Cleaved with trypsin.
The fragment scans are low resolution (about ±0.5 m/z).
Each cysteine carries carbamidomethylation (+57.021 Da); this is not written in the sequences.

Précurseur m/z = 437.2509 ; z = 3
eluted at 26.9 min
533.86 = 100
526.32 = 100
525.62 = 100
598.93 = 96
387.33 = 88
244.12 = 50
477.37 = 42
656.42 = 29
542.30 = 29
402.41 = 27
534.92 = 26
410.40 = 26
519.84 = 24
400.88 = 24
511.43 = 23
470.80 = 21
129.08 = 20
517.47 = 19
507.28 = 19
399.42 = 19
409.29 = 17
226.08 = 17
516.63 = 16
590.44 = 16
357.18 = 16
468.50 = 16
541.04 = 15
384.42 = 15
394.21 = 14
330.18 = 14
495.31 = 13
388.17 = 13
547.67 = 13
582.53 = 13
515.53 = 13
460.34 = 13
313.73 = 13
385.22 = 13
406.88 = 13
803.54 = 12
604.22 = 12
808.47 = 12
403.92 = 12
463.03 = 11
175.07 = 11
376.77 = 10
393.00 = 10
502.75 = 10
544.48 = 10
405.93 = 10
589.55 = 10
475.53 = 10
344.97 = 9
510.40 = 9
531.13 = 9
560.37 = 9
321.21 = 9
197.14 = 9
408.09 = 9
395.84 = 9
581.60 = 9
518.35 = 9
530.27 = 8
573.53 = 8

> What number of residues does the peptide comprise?
It has 11 residues.

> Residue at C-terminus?
Residue: lysine (K).

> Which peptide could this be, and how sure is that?
LKQHFNNALPK
Probability: 99%

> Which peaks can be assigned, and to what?
244.12 is y2+; 357.18 is y3+; 542.30 is y5+; 656.42 is y6+; 402.41 is y7++; 470.80 is y8++; 598.93 is y10++; 507.28 is b4+; 477.37 is b8++; 533.86 is b9++; 582.53 is b10++; 129.08 is y1-H2O+; 226.08 is y2-H2O+

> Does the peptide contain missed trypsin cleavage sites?
1 skipped, after K2.